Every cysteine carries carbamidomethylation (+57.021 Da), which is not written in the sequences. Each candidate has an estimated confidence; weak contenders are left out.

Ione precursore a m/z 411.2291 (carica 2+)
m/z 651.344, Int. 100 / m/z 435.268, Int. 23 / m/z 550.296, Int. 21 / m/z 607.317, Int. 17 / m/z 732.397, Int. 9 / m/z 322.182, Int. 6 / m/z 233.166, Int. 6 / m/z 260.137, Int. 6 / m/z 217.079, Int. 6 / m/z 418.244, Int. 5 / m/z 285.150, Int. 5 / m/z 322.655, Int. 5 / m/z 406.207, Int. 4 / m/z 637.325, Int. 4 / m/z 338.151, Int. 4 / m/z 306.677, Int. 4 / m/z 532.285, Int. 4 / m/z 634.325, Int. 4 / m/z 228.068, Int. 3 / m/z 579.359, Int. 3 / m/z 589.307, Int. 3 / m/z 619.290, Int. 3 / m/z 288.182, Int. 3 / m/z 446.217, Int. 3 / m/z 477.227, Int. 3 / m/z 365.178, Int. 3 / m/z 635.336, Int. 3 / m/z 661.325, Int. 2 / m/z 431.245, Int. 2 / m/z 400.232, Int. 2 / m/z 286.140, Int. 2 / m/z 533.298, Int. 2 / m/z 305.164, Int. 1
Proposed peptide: GIDTLFR
Confidence: fairly high
Formula: C37H60N10O11; Mass error: -0.8 ppm; Intensity explained: 52%; Bond coverage: 4 of 6; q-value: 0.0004; Precursor neutral mass: 820.444 Da; Stretches of unproven order: G1-I2, F6-R7
Labelled peaks: 322.182 y2 +FR, 435.268 y3 +L, 651.344 y5 +DT, 286.140 b3 +GID, 305.164 y2-NH3, 418.244 y3-NH3, 634.325 y5-NH3

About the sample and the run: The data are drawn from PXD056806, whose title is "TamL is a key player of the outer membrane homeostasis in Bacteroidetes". The sample comes from Flavobacterium johnsoniae. Recorded for this sample: medium: CYE medium. The sample was digested using trypsin. Spectra from timsTOF Pro.